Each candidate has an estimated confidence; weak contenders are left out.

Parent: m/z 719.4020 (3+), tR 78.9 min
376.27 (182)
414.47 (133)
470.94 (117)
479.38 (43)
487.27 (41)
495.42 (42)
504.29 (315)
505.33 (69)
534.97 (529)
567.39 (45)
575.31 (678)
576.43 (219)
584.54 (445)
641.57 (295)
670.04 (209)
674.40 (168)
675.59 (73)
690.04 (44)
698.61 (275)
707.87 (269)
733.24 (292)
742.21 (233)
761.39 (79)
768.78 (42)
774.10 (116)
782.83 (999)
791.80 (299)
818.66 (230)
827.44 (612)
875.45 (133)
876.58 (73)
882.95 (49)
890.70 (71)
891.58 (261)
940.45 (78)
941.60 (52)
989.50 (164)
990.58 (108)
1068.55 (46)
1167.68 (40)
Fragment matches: y1 +K[TMT6plex] 376.27; y2 +Q 504.29; y3 +A 575.31; y4 +V 674.40; y5 +S 761.39; y7 +GG 875.45; y8 +N 989.50; y8^2 495.42; b3 +[TMT6plex]-SHI 567.39; b5 +ME 827.44; b5^2 414.47; b6 +I 940.45; b6^2 470.94; b7 +Q 1068.55; b7^2 534.97; b8 +V 1167.68; b8^2 584.54; b9^2 +N 641.57; b10^2 +G 670.04; b11^2 +G 698.61; b12^2 +S 742.21; b13^2 +V 791.80; y2-17 487.27; b13-18^2 or b13-17^2 782.83; y2 13C 505.33; y3 13C 576.43; y4 13C 675.59; y7 13C 876.58; b6 13C 941.60; y8 13C 990.58
What it could be:
- [TMT6plex]-SHIMEIQVNGGSVAQK[TMT6plex]	very high, 99%
PTMs: a TMT 6/10/11-plex tag on the N-terminus and a TMT 6/10/11-plex tag on K16; Elemental formula: C87[13C]8H160N24[15N]2O28S; Calculated monoisotopic mass: 2155.1825 Da; Explained intensity: 83%; Bonds covered: 12 of 15; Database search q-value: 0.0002; Taxon: Paratrimastix pyriformis; Order not shown by the fragments: S1-I3, M4-E5

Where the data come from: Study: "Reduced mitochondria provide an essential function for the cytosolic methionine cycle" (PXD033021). Sample from Paratrimastix pyriformis. Experimental condition: material: cells; tmt channels: differential centrifugation subcellular fractions (LOPIT). Protease: trypsin. Fragment spectra were generated by CID and measured on Orbitrap Fusion. Fragment masses are of low resolution, good to about 0.5 m/z.